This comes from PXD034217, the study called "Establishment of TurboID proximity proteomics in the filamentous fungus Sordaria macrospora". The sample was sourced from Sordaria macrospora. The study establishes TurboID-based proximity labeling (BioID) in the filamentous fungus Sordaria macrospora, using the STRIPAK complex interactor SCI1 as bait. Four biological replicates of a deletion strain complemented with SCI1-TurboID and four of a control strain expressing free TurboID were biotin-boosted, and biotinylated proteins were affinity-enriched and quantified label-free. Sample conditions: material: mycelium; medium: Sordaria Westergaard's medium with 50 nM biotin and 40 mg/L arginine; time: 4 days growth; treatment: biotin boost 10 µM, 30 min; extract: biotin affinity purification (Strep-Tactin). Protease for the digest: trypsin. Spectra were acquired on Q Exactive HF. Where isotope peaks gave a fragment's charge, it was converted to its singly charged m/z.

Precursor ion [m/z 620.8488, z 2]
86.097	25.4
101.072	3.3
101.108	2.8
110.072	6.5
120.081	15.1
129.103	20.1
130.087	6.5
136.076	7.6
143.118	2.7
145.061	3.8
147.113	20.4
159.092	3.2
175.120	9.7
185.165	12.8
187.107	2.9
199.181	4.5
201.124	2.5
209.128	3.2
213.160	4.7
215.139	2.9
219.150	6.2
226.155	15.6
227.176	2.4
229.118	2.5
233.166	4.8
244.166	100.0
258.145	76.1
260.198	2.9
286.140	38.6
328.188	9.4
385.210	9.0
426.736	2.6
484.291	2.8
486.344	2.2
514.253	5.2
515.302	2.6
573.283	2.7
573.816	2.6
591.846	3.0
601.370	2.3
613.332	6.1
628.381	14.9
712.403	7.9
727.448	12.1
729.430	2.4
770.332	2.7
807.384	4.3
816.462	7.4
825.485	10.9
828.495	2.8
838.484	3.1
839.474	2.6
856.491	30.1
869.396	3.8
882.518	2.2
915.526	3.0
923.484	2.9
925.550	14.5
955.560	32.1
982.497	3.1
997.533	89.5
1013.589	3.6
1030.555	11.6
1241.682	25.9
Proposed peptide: D(cam)LVEVLRDPK 50% or (cam)-DLVEVLRDPK 20%
Precursor neutral mass: 1239.683 Da
Annotation (top candidate):
86.097	25.4 (L/I immonium)
101.072	3.3 (none)
101.108	2.8 (K immonium)
110.072	6.5 (none)
120.081	15.1 (none)
129.103	20.1 (y1-H2O)
130.087	6.5 (y1-NH3)
136.076	7.6 (none)
143.118	2.7 (none)
145.061	3.8 (a1)
147.113	20.4 (y1)
159.092	3.2 (none)
175.120	9.7 (none)
185.165	12.8 (internal LV-CO)
187.107	2.9 (none)
199.181	4.5 (none)
201.124	2.5 (internal VE-CO)
209.128	3.2 (none)
213.160	4.7 (internal LV)
215.139	2.9 (none)
219.150	6.2 (none)
226.155	15.6 (y2-H2O)
227.176	2.4 (none)
229.118	2.5 (internal VE)
233.166	4.8 (none)
244.166	100.0 (y2)
258.145	76.1 (a2)
260.198	2.9 (none)
286.140	38.6 (b2)
328.188	9.4 (internal VEV)
385.210	9.0 (b3)
426.736	2.6 (none)
484.291	2.8 (internal VLRD)
486.344	2.2 (none)
514.253	5.2 (b4)
515.302	2.6 (none)
573.283	2.7 (none)
573.816	2.6 (none)
591.846	3.0 (none)
601.370	2.3 (none)
613.332	6.1 (none)
628.381	14.9 (y5)
712.403	7.9 (none)
727.448	12.1 (y6)
729.430	2.4 (none)
770.332	2.7 (none)
807.384	4.3 (none)
816.462	7.4 (none)
825.485	10.9 (none)
828.495	2.8 (none)
838.484	3.1 (y7-H2O)
839.474	2.6 (none)
856.491	30.1 (y7)
869.396	3.8 (none)
882.518	2.2 (none)
915.526	3.0 (none)
923.484	2.9 (none)
925.550	14.5 (none)
955.560	32.1 (y8)
982.497	3.1 (none)
997.533	89.5 (b8)
1013.589	3.6 (none)
1030.555	11.6 (none)
1241.682	25.9 (none)